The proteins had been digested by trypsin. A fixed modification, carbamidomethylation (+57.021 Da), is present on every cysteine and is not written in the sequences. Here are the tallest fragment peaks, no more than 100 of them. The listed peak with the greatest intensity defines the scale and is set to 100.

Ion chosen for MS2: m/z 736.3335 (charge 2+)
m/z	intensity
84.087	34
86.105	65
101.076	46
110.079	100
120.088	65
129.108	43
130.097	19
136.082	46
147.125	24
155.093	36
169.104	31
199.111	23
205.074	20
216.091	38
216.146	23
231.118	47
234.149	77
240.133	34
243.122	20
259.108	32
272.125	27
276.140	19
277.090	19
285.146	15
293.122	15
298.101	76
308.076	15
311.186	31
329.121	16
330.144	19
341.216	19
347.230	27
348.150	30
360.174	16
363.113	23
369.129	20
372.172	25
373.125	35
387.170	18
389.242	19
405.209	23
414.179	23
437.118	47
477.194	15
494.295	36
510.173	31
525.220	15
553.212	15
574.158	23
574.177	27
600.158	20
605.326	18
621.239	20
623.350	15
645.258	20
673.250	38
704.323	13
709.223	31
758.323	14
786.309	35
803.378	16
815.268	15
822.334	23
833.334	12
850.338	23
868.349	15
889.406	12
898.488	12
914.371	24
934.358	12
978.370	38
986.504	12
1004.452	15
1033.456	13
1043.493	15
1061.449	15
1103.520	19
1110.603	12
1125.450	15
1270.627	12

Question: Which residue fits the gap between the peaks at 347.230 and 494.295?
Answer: Spacing 147.065 -> phenylalanine (F), residue mass 147.068.

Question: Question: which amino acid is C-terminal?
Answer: Residue: lysine (K).

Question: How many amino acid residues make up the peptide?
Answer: It contains 11 residues.

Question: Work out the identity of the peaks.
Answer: 234.15 y2 | 298.10 b2 | 347.23 y3 | 369.13 b5++ | 494.30 y4 | 510.17 b4-CH4SO | 574.18 b4 | 605.33 y5-NH3 | 673.25 b5-CH4SO | 822.33 a6 | 850.34 b6 | 898.49 y7 | 978.37 b7 | 1061.45 b8-CH4SO | 1125.45 b8 | 1270.63 y10-CH4SO

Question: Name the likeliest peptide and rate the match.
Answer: HCM[+15.9949]EYLQFLSK 0.99

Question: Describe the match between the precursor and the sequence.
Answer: Calc. m/z 736.3391, error -7.5 ppm.

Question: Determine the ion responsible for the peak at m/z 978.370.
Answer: m/z 978.370 is identified as b7, representing the first 7 residues (HCMEYLQ), charge 1+.

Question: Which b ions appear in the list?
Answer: b2, b4, b5, b6, b7 and b8.